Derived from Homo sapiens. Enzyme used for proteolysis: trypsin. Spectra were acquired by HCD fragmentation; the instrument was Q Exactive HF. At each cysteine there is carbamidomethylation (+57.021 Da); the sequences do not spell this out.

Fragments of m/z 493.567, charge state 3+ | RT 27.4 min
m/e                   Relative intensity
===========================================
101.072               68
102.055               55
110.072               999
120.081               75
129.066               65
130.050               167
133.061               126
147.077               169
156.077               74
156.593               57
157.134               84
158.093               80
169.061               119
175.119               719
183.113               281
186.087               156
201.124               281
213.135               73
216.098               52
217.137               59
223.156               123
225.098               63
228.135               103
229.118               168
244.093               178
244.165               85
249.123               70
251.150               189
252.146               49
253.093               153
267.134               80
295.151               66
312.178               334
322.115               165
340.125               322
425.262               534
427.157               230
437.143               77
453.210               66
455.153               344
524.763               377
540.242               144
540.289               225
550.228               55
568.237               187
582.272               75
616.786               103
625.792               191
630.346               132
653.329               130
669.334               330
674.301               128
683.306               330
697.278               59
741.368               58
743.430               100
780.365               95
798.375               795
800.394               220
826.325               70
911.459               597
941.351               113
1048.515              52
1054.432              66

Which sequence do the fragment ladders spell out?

Neutral precursor mass: 1477.679 Da, from m/z 493.567 at charge 3+.

Series: y; read from: C-terminus; start: water plus a proton (19.018):
y1 175.119: +156.101 = R
y2 312.178: +137.059 = H
y3 425.262: +113.084 = L/I
y4 540.289: +115.027 = D
y5 669.334: +129.045 = E
y6 798.375: +129.041 = E
y7 911.459: +113.084 = L/I
y8 1048.515: +137.056 = H
What is left from the last y ion to MH+: 430.17 = a gap of unknown composition

In the b series, reading runs from the N-terminus and begins at a proton (1.007):
b2 229.118: +228.111 = a gap that fits D + L/I, or E + V, or M + P (order open)
b? 568.237: +339.119 = a gap of unknown composition
b? 1054.432: +486.195 = a gap of unknown composition
Last b ion to MH+ minus water: 406.24 = a gap of unknown composition

Across the two ladders, b 229.118 to the complement of y 1048.515: 202.06 = a gap that fits A + M, or D + S (order open)

So far the sequence reads [gap 228.111][gap 202.06]HLEEDLHR, with masses in place of the unread parts. L is written for L/I.

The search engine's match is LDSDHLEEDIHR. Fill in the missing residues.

228.111 Da is LD, whose residues add up to 228.111.
202.06 Da is SD, whose residues add up to 202.059.
The peptide's calculated mass is 1477.680 Da.

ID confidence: 99%
Fragment ions: {"102.055": "Imm-E", "110.072": "Imm-H", "156.593": "y2^2+", "158.093": "y1-17", "175.119": "y1", "201.124": "a2", "213.135": "y3^2+", "223.156": "internal HL-28", "225.098": "internal DH-28", "229.118": "b2", "251.150": "internal HL", "253.093": "internal DH", "295.151": "y2-17", "312.178": "y2", "322.115": "internal SDH-18", "340.125": "internal SDH", "425.262": "y3", "453.210": "internal SDHL", "455.153": "internal DSDH", "524.763": "y8^2+", "540.242": "a5", "540.289": "y4", "550.228": "b5-18", "568.237": "b5", "582.272": "y9^2+", "616.786": "y10-18^2+", "625.792": "y10^2+", "669.334": "y5", "674.301": "y11-18^2+", "683.306": "y11^2+", "780.365": "y6-18", "798.375": "y6", "911.459": "y7", "1048.515": "y8", "1054.432": "b9"}